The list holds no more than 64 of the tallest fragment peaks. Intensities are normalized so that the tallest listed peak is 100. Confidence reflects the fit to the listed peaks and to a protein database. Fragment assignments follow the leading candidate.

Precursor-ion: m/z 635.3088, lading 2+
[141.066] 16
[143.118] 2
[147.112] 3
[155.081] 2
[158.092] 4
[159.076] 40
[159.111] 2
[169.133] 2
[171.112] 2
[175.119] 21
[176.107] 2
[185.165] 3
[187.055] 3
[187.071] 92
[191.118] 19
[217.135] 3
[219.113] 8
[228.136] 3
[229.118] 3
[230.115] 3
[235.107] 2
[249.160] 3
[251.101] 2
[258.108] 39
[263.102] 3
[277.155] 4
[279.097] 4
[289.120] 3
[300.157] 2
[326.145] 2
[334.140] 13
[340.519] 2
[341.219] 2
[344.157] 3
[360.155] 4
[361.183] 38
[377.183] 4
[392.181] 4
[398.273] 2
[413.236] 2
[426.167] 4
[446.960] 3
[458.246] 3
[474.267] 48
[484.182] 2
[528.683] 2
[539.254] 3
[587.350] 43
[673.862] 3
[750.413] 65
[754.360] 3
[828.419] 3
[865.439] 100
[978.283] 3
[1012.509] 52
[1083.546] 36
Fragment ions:
  143.12 int(LG-CO)
  158.09 y_1-NH3
  159.08 a_2
  171.11 int(LG)
  175.12 y_1
  187.07 b_2
  191.12 int(AF-CO)
  219.11 int(AF)
  230.12 a_3
  235.11 int(FD-CO)
  249.16 int(YL-CO)
  251.10 int(DY-CO)
  258.11 b_3
  263.10 int(FD)
  277.16 int(YL)
  279.10 int(DY)
  300.16 int(LGE)
  334.14 int(AFD)
  344.16 y_3-NH3
  361.18 y_3
  392.18 int(DYL)
  413.24 int(LLGE)
  426.17 int(FDY)
  474.27 y_4
  587.35 y_5
  750.41 y_6
  865.44 y_7
  1012.51 y_8
  1083.55 y_9
Sequence: GEAFDYLLGER
Est. probability: 0.99
Mods: none | Calculated monoisotopic mass: 1268.6037 Da | Bonds covered: 8 of 10

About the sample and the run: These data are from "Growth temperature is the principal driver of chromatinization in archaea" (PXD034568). The study asks what drives the large variation in nucleoid-associated protein (NAP) abundance across archaea, combining phylogenomics with quantitative proteomics. This deposit holds whole-cell extract proteomes of Methanomassiliicoccus luminyensis, used to measure relative NAP investment as a fraction of total protein. The sample: organism: Methanomassiliicoccus luminyensis; strain: DSM 25720; material: cells; extract: whole cell extract; time: 10 days growth. enzyme=trypsin. How were the spectra acquired? On Q Exactive, using HCD.